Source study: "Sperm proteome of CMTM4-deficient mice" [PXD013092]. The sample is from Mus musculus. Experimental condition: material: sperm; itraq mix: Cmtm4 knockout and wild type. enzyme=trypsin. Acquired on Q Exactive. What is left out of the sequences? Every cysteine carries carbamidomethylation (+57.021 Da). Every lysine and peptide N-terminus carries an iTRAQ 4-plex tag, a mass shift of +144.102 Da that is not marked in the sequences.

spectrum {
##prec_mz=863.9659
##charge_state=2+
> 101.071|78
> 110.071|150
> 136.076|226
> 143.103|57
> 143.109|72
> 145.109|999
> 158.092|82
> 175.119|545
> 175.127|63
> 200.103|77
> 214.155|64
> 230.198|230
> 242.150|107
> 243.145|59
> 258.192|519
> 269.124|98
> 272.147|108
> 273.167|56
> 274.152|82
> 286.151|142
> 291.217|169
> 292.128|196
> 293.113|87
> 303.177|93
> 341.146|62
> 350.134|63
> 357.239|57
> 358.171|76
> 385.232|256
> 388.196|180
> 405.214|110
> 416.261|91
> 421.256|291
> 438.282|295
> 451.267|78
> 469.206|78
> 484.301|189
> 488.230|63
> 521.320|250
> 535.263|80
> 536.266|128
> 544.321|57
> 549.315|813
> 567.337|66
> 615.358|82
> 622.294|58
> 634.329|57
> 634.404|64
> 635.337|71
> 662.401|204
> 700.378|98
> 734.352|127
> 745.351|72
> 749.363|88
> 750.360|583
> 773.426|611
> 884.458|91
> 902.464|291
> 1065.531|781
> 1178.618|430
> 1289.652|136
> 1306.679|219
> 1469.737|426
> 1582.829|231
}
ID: IYQIYEGTAQIQR
Estimated confidence: very strong
Alternatives: none
Chemical formula: C75[13C]3H123N20[15N]O23 | Mass error: +0.0 ppm | Intensity explained: 69% | Cleavages seen: 11 of 12 | Protein's organism: Mus musculus | Residues whose order the peaks leave open: G7-T8
Peak assignments: {"imm(Q)": 101.071, "imm(Y)": 136.076, "cleaved tag": 145.109, "y1-NH3": 158.092, "y1": 175.119, "int AQ": 200.103, "int QI-CO": 214.155, "a1": 230.198, "int QI": 242.150, "b1": 258.192, "y2-NH3": 286.151, "int YQ": 292.128, "int YE": 293.113, "y2": 303.177, "int YEG": 350.134, "int GTAQ": 358.171, "int YQI": 405.214, "y3": 416.261, "b2": 421.256, "a3": 521.320, "y4": 544.321, "b3": 549.315, "y5": 615.358, "a4": 634.404, "b4": 662.401, "y7": 773.426, "y8-H2O": 884.458, "y8": 902.464, "y9": 1065.531, "y10": 1178.618, "y11-NH3": 1289.652, "y11": 1306.679, "y12": 1469.737}